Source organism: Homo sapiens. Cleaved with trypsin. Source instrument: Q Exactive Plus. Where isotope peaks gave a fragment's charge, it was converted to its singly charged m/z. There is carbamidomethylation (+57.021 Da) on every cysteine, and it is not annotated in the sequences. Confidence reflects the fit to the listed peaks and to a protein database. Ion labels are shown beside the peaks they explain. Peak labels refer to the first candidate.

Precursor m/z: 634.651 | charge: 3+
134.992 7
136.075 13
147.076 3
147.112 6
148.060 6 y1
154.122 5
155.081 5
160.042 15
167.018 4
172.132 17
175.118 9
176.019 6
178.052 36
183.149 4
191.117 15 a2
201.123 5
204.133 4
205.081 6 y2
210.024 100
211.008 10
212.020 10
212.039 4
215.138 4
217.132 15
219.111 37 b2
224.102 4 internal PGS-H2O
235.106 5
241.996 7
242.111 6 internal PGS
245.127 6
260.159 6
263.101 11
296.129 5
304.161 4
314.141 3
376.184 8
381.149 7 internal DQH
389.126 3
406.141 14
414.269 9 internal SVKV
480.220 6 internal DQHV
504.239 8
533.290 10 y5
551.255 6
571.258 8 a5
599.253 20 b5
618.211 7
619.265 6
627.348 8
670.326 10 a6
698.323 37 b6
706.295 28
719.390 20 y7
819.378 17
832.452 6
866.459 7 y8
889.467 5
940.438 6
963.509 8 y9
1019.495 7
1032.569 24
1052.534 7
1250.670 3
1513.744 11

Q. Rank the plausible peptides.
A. FADQHVPGSPFSVKVTGE, 0.99

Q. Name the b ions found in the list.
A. b2, b5 and b6.

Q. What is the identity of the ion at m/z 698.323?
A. The annotation at m/z 698.323 is b6, which stands for the first 6 residues (FADQHV), charge 1+.

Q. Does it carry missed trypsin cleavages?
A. 1, on the C-terminal side of K14.

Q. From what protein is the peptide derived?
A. Filamin-A (FLNA, P21333), residues 2120 to 2137.